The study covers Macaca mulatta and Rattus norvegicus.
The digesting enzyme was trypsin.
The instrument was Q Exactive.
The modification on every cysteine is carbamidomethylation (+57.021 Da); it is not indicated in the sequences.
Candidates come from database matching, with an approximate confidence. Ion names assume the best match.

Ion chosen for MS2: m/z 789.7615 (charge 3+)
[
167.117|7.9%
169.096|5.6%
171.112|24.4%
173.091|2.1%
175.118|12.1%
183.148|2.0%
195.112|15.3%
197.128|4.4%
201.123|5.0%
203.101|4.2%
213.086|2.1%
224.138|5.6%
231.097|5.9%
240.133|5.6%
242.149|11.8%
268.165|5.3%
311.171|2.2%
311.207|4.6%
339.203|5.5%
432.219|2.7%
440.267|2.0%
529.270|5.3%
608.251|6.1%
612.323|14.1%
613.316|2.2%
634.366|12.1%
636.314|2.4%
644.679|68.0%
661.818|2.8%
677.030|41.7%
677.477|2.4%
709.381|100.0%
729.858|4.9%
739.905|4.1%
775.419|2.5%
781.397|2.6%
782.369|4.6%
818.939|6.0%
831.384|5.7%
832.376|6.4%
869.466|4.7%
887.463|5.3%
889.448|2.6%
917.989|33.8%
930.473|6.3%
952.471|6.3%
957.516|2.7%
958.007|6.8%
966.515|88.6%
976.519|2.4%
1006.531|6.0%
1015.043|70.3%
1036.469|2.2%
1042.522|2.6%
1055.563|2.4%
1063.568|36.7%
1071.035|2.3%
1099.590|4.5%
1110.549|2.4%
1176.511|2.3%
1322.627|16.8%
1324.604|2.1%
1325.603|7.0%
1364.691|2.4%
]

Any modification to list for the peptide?
No.

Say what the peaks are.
{"internal PP-CO": 167.117, "internal AP": 169.096, "b2": 171.112, "y1": 175.118, "internal PP": 195.112, "internal SL": 201.123, "b3-H2O": 224.138, "b3": 242.149, "a4": 311.207, "b4": 339.203, "y6": 634.366, "y21^3": 709.381, "y14^2": 739.905, "y15^2": 775.419, "y16^2": 818.939, "y17^2": 869.466, "y18^2": 917.989, "y19-H2O^2": 957.516, "y19-NH3^2": 958.007, "y19^2": 966.515, "y20-NH3^2": 1006.531, "y20^2": 1015.043, "y21^2": 1063.568}

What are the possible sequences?
1. GLAPPPPTSASSSLLSNRPPPPAR: confident, 99%